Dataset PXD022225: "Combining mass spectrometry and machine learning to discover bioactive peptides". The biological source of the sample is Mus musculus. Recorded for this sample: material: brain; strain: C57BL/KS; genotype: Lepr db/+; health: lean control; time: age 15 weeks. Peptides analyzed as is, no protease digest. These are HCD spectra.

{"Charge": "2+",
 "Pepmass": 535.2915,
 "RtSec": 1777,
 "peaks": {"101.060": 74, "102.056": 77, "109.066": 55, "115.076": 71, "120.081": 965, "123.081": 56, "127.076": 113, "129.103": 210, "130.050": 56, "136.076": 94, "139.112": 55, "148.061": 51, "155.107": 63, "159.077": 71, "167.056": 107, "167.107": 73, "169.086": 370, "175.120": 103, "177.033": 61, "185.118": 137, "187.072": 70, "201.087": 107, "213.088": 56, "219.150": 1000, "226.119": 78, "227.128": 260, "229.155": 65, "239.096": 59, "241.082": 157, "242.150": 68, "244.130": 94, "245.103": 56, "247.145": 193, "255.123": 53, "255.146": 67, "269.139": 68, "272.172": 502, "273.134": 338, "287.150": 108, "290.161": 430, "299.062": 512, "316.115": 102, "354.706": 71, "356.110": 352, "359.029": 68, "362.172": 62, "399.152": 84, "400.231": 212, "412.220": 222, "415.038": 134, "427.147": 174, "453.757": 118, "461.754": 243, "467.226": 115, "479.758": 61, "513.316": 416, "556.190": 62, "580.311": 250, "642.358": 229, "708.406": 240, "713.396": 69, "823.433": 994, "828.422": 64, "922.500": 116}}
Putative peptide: FVDKIREY (very high)
Modified residues: none; Calculated monoisotopic mass: 1068.5604 Da; Matched intensity: 43%; Bonds covered: 5 of 7; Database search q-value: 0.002; Neutral mass: 1068.568 Da; Residues whose order the peaks leave open: R6-Y8
Fragment matches: 467.226 [y3], 580.311 [y4], 708.406 [y5], 354.706 [y5 2+], 823.433 [y6], 412.220 [y6 2+], 922.500 [y7], 461.754 [y7 2+], 247.145 [b2], 362.172 [b3], 219.150 [a2], 513.316 [internal DKIR], 102.056 [imm(E)], 120.081 [imm(F)], 136.076 [imm(Y)]